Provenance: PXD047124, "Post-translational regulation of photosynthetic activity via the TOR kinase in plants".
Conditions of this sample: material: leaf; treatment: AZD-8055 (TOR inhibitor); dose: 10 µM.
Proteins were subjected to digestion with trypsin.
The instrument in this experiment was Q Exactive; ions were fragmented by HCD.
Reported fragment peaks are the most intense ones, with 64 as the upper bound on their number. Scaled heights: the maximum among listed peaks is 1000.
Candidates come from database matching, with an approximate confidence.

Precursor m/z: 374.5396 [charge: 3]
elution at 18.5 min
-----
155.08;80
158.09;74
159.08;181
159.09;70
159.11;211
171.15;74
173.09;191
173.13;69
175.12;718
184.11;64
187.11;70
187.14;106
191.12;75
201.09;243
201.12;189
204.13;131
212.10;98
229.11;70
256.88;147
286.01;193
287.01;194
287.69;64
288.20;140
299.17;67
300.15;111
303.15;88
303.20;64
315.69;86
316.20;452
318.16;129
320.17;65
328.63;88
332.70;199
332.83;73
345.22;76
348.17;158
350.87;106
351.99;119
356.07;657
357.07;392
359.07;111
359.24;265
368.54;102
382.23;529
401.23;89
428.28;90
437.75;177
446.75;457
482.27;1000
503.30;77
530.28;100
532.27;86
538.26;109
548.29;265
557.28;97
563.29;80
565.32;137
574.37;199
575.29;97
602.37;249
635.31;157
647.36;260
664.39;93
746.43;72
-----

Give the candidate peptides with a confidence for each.
GTAEVVFSRR (very strong, 99%)

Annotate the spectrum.
482.27 -> y8^2 | 175.12 -> y1 | 382.23 -> y6^2 | 446.75 -> y7^2 | 548.29 -> y4-17 | 647.36 -> y5-17 | 201.09 -> AE internal | 332.70 -> y5^2 | 173.09 -> TA internal | 159.08 -> b2 | 437.75 -> y7-18^2 | 565.32 -> y4 | 300.15 -> AEV internal | 368.54 -> p-18^3 | 212.10 -> b3-18 | 664.39 -> y5 | 401.23 -> y3-17 | 155.08 -> TA-18 internal | 158.09 -> y1-17 | 746.43 -> y6-17